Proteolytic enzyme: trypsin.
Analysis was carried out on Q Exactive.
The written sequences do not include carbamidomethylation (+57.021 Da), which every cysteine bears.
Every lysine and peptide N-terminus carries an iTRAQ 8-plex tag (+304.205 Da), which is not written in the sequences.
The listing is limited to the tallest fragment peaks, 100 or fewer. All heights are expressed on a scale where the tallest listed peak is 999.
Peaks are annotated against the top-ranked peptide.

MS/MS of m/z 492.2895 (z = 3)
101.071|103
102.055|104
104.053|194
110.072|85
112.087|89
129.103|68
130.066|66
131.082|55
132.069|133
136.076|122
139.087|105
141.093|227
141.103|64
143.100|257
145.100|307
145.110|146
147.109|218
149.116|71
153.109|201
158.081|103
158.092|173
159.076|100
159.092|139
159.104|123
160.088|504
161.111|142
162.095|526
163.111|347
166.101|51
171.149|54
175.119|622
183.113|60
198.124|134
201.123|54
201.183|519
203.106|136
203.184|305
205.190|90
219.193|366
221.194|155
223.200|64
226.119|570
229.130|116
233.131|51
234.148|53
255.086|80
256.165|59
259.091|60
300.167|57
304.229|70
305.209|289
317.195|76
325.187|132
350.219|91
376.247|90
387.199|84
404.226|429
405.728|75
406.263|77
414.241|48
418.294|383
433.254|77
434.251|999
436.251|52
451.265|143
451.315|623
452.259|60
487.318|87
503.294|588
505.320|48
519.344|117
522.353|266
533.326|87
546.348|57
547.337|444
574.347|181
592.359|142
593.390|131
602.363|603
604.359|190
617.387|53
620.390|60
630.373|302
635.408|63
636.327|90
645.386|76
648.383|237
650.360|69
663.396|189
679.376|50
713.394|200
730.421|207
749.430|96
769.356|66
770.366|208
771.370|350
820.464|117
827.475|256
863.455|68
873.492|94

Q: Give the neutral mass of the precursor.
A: The expression (m/z − 1.00728) × 3 evaluates to 1473.847 Da.

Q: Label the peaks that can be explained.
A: 175.12 -> y1, 317.20 -> y3, 404.23 -> y4, 503.29 -> y5, 602.36 -> y6, 730.42 -> y7, 827.48 -> y8, 414.24 -> y8^2, 434.25 -> b1, 547.34 -> b2, 648.38 -> b3, 873.49 -> b5, 158.09 -> y1-17, 229.13 -> y2-17, 300.17 -> y3-17, 387.20 -> y4-17, 713.39 -> y7-17, 405.73 -> y8-17^2, 630.37 -> b3-18, 406.26 -> a1, 519.34 -> a2, 620.39 -> a3, 325.19 -> internal-PQV, 101.07 -> Q immonium, 102.06 -> E immonium, 112.09 -> R-17 immonium

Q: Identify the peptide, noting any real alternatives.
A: ELTPQVVSAAR - 0.99

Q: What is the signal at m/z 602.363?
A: The signal at m/z 602.363 corresponds to y6, namely the last 6 residues (VVSAAR), charge 1+.

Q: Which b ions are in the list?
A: b1, b2, b3 and b5.